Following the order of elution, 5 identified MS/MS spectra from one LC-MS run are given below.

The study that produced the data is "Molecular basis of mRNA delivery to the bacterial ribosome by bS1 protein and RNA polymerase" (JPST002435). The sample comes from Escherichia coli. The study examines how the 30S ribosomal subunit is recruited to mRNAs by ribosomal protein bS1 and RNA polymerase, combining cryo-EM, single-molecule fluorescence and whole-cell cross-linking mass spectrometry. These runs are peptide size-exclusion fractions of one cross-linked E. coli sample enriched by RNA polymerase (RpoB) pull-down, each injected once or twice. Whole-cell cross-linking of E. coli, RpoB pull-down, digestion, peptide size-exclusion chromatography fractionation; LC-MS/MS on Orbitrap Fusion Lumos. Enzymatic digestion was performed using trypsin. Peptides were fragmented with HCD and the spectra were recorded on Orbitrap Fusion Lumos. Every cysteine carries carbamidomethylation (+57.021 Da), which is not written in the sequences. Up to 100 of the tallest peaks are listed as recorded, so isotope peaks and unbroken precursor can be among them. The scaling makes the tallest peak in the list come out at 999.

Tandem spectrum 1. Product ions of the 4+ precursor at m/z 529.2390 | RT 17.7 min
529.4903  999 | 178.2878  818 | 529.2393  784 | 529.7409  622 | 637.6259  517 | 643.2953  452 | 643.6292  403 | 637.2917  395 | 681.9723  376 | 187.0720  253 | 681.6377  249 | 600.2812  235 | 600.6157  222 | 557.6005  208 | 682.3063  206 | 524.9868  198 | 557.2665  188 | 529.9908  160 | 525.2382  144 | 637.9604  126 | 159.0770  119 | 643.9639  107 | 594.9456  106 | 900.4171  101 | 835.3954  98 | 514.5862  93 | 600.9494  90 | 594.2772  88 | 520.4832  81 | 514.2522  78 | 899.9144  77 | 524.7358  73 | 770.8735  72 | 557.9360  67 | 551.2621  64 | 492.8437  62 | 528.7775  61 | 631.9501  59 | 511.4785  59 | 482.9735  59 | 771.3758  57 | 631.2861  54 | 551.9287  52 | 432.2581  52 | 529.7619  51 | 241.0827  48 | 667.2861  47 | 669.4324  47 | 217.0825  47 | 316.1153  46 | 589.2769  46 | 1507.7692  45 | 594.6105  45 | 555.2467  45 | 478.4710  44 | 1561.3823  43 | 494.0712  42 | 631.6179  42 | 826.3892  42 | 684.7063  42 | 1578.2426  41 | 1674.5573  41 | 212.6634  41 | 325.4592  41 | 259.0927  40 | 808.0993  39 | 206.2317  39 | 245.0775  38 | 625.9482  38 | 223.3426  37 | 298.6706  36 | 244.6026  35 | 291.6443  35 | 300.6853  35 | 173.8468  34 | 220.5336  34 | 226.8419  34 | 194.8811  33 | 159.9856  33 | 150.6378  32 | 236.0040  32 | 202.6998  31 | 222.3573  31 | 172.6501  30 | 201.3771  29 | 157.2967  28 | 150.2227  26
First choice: ADEEENNLHEEKDEERK
Certainty: 90%
Modifications: none; Protein's organism: Escherichia coli; Neutral mass: 2112.927 Da
Explained peaks: 432.2581 [y3] | 770.8735 [y12++] | 514.2522 [y12+++] | 835.3954 [y13++] | 557.2665 [y13+++] | 899.9144 [y14++] | 643.2953 [y15+++] | 681.6377 [y16+++] | 511.4785 [y16++++] | 187.0720 [b2] | 316.1153 [b3] | 826.3892 [y13-H2O++] | 159.0770 [a2] | 524.7358 [parent-H2O++++] | 524.9868 [parent-NH3++++] | 529.2393 [parent++++] | 514.5862 [y12+++ 13C] | 525.2382 [parent-NH3++++ 13C] | 529.4903 [parent++++ 13C] | 529.7409 [parent++++ 13C2] | 529.9908 [parent++++ 13C3] | 557.6005 [y13+++ 13C] | 557.9360 [y13+++ 13C2] | 643.6292 [y15+++ 13C] | 643.9639 [y15+++ 13C2] | 681.9723 [y16+++ 13C] | 682.3063 [y16+++ 13C2] | 771.3758 [y12++ 13C] | 900.4171 [y14++ 13C]

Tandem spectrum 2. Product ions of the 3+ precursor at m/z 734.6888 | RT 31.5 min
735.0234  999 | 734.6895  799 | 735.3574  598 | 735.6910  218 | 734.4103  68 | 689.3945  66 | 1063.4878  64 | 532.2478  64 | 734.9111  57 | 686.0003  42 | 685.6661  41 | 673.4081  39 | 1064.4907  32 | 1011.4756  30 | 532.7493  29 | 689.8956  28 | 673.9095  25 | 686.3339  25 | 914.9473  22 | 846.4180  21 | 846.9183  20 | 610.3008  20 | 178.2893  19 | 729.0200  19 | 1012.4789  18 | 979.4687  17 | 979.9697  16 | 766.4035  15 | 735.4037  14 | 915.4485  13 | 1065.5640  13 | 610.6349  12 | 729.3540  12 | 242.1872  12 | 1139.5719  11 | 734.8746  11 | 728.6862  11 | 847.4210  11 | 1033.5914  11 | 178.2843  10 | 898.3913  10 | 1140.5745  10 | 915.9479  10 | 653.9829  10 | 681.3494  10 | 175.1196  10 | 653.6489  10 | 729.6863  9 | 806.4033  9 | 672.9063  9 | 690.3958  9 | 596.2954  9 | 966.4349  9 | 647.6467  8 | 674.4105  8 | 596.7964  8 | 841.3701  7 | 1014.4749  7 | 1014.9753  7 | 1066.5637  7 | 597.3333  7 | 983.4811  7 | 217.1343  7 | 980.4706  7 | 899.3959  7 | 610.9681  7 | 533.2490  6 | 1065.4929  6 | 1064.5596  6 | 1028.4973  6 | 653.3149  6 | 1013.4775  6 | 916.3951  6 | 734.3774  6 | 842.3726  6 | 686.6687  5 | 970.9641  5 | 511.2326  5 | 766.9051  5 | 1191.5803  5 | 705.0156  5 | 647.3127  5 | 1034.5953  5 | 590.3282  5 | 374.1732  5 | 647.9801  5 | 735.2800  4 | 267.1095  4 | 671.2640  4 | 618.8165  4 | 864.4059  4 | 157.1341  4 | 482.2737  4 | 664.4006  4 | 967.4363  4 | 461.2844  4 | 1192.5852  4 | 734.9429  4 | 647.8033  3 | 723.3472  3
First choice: FPEHCGIGIKPCSEEGTKR
Certainty: 99%
Modifications: only the fixed ones; Protein's organism: Escherichia coli; Neutral mass: 2201.045 Da
Explained peaks: 175.1196 [y1] | 461.2844 [y4] | 590.3282 [y5] | 806.4033 [y7] | 966.4349 [y8] | 1063.4878 [y9] | 532.2478 [y9++] | 1191.5803 [y10] | 596.2954 [y10++] | 681.3494 [y12++] | 766.4035 [y14++] | 846.4180 [y15++] | 914.9473 [y16++] | 979.4687 [y17++] | 653.3149 [y17+++] | 685.6661 [y18+++] | 374.1732 [b3] | 511.2326 [b4] | 671.2640 [b5] | 841.3701 [b7] | 898.3913 [b8] | 1011.4756 [b9] | 1139.5719 [b10] | 618.8165 [b11++] | 1014.4749 [b18++] | 970.9641 [y17-NH3++] | 610.3008 [b11-NH3++] | 217.1343 [a2] | 983.4811 [a9] | 728.6862 [parent-H2O+++] | 729.0200 [parent-NH3+++] | 734.6895 [parent+++] | 242.1872 [internal-IK] | 267.1095 [internal-EH] | 532.7493 [y9++ 13C] | 533.2490 [y9++ 13C2] | 596.7964 [y10++ 13C] | 653.6489 [y17+++ 13C] | 653.9829 [y17+++ 13C2] | 686.0003 [y18+++ 13C] | 686.3339 [y18+++ 13C2] | 686.6687 [y18+++ 13C3] | 729.3540 [parent-NH3+++ 13C] | 729.6863 [parent-NH3+++ 13C2] | 766.9051 [y14++ 13C] | 842.3726 [b7 13C] | 846.9183 [y15++ 13C] | 847.4210 [y15++ 13C2] | 899.3959 [b8 13C] | 915.4485 [y16++ 13C] | 915.9479 [y16++ 13C2] | 967.4363 [y8 13C] | 979.9697 [y17++ 13C] | 980.4706 [y17++ 13C2] | 1012.4789 [b9 13C] | 1013.4775 [b9 13C2] | 1014.9753 [b18++ 13C] | 1064.4907 [y9 13C] | 1065.4929 [y9 13C2] | 1140.5745 [b10 13C] | 1192.5852 [y10 13C]

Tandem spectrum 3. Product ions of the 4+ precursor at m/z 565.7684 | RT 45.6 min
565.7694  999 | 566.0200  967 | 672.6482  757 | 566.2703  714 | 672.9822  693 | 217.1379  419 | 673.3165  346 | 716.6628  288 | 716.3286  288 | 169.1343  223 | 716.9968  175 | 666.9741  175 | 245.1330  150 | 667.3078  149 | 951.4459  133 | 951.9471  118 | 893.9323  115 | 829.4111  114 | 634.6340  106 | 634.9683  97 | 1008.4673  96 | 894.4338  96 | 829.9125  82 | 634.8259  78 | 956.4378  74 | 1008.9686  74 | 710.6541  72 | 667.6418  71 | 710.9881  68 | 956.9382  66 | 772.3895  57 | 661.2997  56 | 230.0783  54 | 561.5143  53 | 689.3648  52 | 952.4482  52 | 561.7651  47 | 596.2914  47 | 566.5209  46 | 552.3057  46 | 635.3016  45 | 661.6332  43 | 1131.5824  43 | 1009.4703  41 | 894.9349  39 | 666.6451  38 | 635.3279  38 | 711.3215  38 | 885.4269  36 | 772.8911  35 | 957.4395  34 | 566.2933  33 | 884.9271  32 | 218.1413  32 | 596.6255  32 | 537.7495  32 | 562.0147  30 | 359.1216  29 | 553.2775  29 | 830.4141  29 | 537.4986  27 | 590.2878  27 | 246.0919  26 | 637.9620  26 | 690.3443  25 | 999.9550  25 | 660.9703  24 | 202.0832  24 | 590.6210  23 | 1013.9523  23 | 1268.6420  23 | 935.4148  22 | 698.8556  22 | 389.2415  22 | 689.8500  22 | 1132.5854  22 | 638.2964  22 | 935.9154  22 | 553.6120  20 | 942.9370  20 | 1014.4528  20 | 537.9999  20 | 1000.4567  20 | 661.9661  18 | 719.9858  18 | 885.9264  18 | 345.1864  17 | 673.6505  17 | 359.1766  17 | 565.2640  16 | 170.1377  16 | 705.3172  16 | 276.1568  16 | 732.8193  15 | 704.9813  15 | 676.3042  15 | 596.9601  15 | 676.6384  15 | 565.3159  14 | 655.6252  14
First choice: IMNDENFQHGGTNIHYLEK
Certainty: 99%
Modifications: none; Protein's organism: Escherichia coli; Neutral mass: 2259.044 Da
Explained peaks: 276.1568 [y2] | 389.2415 [y3] | 552.3057 [y4] | 689.3648 [y5] | 345.1864 [y5++] | 1131.5824 [y10] | 1268.6420 [y11] | 634.8259 [y11++] | 698.8556 [y12++] | 772.3895 [y13++] | 829.4111 [y14++] | 553.2775 [y14+++] | 893.9323 [y15++] | 596.2914 [y15+++] | 951.4459 [y16++] | 634.6340 [y16+++] | 1008.4673 [y17++] | 672.6482 [y17+++] | 716.3286 [y18+++] | 537.4986 [y18++++] | 245.1330 [b2] | 359.1766 [b3] | 689.8500 [y12-H2O++] | 690.3443 [y12-NH3++] | 884.9271 [y15-H2O++] | 942.9370 [y16-NH3++] | 999.9550 [y17-NH3++] | 217.1379 [a2] | 561.5143 [parent-NH3++++] | 565.7694 [parent++++] | 202.0832 [internal-ND-CO] | 230.0783 [internal-ND] | 246.0919 [internal-MN] | 359.1216 [internal-NDE] | 218.1413 [a2 13C] | 537.7495 [y18++++ 13C] | 537.9999 [y18++++ 13C2] | 553.6120 [y14+++ 13C] | 561.7651 [parent-NH3++++ 13C] | 562.0147 [parent-NH3++++ 13C2] | 566.0200 [parent++++ 13C] | 566.2703 [parent++++ 13C2] | 566.5209 [parent++++ 13C3] | 596.6255 [y15+++ 13C] | 596.9601 [y15+++ 13C2] | 634.9683 [y16+++ 13C] | 635.3016 [y16+++ 13C2] | 635.3279 [y11++ 13C] | 672.9822 [y17+++ 13C] | 673.3165 [y17+++ 13C2] | 673.6505 [y17+++ 13C3] | 716.6628 [y18+++ 13C] | 716.9968 [y18+++ 13C2] | 772.8911 [y13++ 13C] | 829.9125 [y14++ 13C] | 830.4141 [y14++ 13C2] | 885.4269 [y15-H2O++ 13C] | 885.9264 [y15-H2O++ 13C2] | 894.4338 [y15++ 13C] | 894.9349 [y15++ 13C2] | 951.9471 [y16++ 13C] | 952.4482 [y16++ 13C2] | 1000.4567 [y17-NH3++ 13C] | 1008.9686 [y17++ 13C] | 1009.4703 [y17++ 13C2] | 1132.5854 [y10 13C]

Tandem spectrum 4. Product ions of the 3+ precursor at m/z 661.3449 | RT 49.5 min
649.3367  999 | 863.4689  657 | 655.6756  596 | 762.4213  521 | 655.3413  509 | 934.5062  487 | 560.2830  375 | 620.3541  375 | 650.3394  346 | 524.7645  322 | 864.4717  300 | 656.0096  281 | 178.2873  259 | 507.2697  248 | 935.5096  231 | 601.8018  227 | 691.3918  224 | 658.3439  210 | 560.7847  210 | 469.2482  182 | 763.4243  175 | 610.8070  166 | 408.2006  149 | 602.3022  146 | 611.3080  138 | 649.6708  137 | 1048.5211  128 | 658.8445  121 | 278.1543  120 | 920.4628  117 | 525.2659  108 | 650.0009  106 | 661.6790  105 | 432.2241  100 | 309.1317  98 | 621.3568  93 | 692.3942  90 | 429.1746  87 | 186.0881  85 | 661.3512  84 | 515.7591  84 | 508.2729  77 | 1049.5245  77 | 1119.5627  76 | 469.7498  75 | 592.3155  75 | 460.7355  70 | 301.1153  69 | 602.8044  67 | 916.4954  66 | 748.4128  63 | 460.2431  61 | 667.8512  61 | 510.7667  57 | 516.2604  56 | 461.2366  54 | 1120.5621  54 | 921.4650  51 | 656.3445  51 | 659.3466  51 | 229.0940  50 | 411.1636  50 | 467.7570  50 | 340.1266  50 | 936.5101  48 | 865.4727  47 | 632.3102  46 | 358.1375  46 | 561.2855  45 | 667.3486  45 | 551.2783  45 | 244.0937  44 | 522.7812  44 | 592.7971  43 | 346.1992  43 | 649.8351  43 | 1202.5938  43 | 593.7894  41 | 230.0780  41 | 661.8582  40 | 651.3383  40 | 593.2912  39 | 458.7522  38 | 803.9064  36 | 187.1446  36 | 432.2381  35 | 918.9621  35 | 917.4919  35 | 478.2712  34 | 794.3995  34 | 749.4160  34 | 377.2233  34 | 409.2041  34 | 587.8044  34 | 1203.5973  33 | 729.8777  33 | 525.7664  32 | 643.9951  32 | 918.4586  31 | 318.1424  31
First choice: NGHVVIAGDGQATLGNTVMK
Certainty: 99%
Modifications: none; Protein's organism: Escherichia coli; Neutral mass: 1981.013 Da
Explained peaks: 278.1543 [y2] | 377.2233 [y3] | 478.2712 [y4] | 592.3155 [y5] | 649.3367 [y6] | 762.4213 [y7] | 863.4689 [y8] | 432.2381 [y8++] | 934.5062 [y9] | 467.7570 [y9++] | 309.1317 [b3] | 408.2006 [b4] | 507.2697 [b5] | 620.3541 [b6] | 691.3918 [b7] | 346.1992 [b7++] | 748.4128 [b8] | 432.2241 [b9++] | 920.4628 [b10] | 460.7355 [b10++] | 1048.5211 [b11] | 524.7645 [b11++] | 1119.5627 [b12] | 560.2830 [b12++] | 610.8070 [b13++] | 667.3486 [b14++] | 918.4586 [b19++] | 632.3102 [y6-NH3] | 916.4954 [y9-H2O] | 458.7522 [y9-H2O++] | 522.7812 [y10-H2O++] | 515.7591 [b11-H2O++] | 551.2783 [b12-H2O++] | 1202.5938 [b13-H2O] | 601.8018 [b13-H2O++] | 658.3439 [b14-H2O++] | 794.3995 [b17-H2O++] | 655.3413 [parent-H2O+++] | 186.0881 [internal-GQ] | 230.0780 [internal-GDG] | 244.0937 [internal-AGD] | 301.1153 [internal-DGQ] | 358.1375 [internal-GDGQ] | 409.2041 [b4 13C] | 461.2366 [b10++ 13C] | 508.2729 [b5 13C] | 516.2604 [b11-H2O++ 13C] | 525.2659 [b11++ 13C] | 525.7664 [b11++ 13C2] | 560.7847 [b12++ 13C] | 561.2855 [b12++ 13C2] | 602.3022 [b13-H2O++ 13C] | 602.8044 [b13-H2O++ 13C2] | 611.3080 [b13++ 13C] | 621.3568 [b6 13C] | 655.6756 [parent-H2O+++ 13C] | 656.0096 [parent-H2O+++ 13C2] | 656.3445 [parent-H2O+++ 13C3] | 658.8445 [b14-H2O++ 13C] | 659.3466 [b14-H2O++ 13C2] | 667.8512 [b14++ 13C] | 692.3942 [b7 13C] | 749.4160 [b8 13C] | 763.4243 [y7 13C] | 864.4717 [y8 13C] | 865.4727 [y8 13C2] | 917.4919 [y9-H2O 13C] | 918.9621 [b19++ 13C] | 921.4650 [b10 13C] | 935.5096 [y9 13C] | 936.5101 [y9 13C2] | 1049.5245 [b11 13C] | 1120.5621 [b12 13C] | 1203.5973 [b13-H2O 13C]

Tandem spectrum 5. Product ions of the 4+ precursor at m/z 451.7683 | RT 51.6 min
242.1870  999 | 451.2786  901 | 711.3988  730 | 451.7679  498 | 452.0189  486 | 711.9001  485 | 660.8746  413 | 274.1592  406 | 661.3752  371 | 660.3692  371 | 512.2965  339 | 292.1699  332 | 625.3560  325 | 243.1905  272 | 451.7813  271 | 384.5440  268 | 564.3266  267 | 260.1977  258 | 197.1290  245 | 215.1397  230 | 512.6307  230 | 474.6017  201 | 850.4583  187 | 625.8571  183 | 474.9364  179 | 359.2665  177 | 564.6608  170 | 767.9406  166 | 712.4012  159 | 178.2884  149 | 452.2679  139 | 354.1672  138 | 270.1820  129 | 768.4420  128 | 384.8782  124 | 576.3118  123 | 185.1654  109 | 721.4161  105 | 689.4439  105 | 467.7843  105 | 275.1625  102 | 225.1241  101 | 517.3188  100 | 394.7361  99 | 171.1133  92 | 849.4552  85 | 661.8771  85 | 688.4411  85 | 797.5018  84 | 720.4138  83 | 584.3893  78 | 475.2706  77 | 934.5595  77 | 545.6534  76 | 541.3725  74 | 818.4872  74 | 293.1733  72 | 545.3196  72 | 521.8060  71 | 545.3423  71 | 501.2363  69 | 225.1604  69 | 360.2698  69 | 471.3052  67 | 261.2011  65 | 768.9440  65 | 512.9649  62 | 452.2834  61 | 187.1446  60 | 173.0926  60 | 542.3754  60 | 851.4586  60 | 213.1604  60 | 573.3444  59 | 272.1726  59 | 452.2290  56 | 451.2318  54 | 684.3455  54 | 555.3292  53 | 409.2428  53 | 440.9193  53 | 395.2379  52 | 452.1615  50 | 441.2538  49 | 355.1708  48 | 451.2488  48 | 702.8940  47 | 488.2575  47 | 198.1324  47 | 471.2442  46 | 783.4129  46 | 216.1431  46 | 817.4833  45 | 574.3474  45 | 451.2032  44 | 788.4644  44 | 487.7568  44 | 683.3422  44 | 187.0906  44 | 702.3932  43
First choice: LGVITASEVHNVIAKPR
Certainty: 99%
Modifications: none; Neutral mass: 1803.044 Da
Explained peaks: 272.1726 [y2] | 471.3052 [y4] | 584.3893 [y5] | 797.5018 [y7] | 934.5595 [y8] | 467.7843 [y8++] | 517.3188 [y9++] | 625.3560 [y11++] | 660.8746 [y12++] | 440.9193 [y12+++] | 711.3988 [y13++] | 474.6017 [y13+++] | 767.9406 [y14++] | 512.2965 [y14+++] | 817.4833 [y15++] | 545.3196 [y15+++] | 409.2428 [y15++++] | 564.3266 [y16+++] | 171.1133 [b2] | 270.1820 [b3] | 702.8940 [b14++] | 702.3932 [y13-H2O++] | 242.1870 [a3] | 451.7679 [parent++++] | 173.0926 [internal-TA] | 185.1654 [internal-VI-CO] | 187.1446 [internal-IT-CO] | 197.1290 [internal-IT-H2O] | 213.1604 [internal-VI] | 215.1397 [internal-IT] | 198.1324 [internal-IT-H2O 13C] | 216.1431 [internal-IT 13C] | 243.1905 [a3 13C] | 441.2538 [y12+++ 13C] | 452.0189 [parent++++ 13C] | 452.2679 [parent++++ 13C2] | 474.9364 [y13+++ 13C] | 475.2706 [y13+++ 13C2] | 512.6307 [y14+++ 13C] | 512.9649 [y14+++ 13C2] | 545.6534 [y15+++ 13C] | 564.6608 [y16+++ 13C] | 625.8571 [y11++ 13C] | 661.3752 [y12++ 13C] | 661.8771 [y12++ 13C2] | 711.9001 [y13++ 13C] | 712.4012 [y13++ 13C2] | 768.4420 [y14++ 13C] | 768.9440 [y14++ 13C2]